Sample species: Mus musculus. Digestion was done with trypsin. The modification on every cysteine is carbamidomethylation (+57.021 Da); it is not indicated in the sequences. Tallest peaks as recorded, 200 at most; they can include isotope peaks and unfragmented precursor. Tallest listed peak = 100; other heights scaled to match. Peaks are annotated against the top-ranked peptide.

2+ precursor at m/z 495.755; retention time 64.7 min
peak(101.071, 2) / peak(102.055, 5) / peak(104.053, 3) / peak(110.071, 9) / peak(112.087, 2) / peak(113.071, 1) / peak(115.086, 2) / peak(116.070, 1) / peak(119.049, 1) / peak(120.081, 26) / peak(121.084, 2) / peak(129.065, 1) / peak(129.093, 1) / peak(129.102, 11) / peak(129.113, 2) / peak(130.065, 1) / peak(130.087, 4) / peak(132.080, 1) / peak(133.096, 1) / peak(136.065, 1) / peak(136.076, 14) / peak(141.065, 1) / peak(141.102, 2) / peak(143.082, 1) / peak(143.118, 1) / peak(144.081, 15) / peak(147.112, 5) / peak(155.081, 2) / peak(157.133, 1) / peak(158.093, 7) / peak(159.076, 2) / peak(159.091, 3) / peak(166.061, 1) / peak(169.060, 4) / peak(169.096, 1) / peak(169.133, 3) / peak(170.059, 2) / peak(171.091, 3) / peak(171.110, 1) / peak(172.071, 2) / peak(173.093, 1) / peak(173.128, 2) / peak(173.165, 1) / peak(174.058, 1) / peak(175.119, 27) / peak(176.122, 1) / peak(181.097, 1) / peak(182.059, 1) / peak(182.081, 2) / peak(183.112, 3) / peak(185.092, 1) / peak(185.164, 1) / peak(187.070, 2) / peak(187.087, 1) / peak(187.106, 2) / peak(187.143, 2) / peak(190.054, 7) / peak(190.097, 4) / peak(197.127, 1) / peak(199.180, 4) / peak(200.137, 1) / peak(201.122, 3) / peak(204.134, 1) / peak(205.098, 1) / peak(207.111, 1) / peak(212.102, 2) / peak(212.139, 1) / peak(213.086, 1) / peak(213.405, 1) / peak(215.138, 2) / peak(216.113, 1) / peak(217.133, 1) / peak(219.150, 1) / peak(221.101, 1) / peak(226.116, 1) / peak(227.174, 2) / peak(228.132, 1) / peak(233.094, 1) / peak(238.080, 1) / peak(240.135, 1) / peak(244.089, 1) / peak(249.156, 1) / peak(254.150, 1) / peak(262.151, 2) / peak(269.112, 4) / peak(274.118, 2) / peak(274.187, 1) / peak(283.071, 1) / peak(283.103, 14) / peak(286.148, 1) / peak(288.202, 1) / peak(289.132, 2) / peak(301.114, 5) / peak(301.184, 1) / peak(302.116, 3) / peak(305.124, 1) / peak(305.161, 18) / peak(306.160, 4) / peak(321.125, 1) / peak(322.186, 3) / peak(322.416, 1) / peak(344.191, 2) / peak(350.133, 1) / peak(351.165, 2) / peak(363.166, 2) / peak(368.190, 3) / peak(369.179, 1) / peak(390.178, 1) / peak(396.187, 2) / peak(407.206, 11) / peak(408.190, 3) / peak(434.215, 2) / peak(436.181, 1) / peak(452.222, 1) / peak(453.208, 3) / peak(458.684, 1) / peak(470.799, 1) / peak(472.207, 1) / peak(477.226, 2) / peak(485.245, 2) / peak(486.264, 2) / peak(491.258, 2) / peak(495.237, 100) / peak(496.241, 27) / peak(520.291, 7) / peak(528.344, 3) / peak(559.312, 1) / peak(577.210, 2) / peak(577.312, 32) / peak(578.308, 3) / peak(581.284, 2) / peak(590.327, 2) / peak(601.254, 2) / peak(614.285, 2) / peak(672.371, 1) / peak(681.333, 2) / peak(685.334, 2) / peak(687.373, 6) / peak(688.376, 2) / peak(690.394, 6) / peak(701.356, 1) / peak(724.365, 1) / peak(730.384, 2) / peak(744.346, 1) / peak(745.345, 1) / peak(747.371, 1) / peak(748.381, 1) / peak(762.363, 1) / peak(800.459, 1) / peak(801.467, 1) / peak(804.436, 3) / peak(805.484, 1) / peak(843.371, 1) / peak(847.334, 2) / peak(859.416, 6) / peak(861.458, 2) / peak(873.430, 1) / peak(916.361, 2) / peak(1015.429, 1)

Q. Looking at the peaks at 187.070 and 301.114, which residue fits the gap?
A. Gap: 114.044 | Match: asparagine (N) | Residue mass: 114.043

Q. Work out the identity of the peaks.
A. y1 +R 175.119 | y2 +M 306.160 | y3 +T 407.206 | y4 +I 520.291 | y5 +G 577.312 | y6 +L 690.394 | y7 +N 804.436 | y8 +G 861.458 | b2 +EG 187.070 | b3 +N 301.114 | y1-NH3 158.093 | y2-NH3 289.132 | y3-NH3 390.178 | b2-H2O 169.060 | b3-H2O 283.103 | b4-H2O 396.187 | b5-H2O 453.208 | a1 102.055 | a2 159.076 | Imm-M 104.053 | Imm-R-NH3 112.087 | Imm-R 129.113 | y1 M+1 176.122

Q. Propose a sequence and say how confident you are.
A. EGNLGITMR
Confidence: firm

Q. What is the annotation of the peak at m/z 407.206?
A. m/z 407.206 is y3: the last 3 residues (TMR), charge 1+.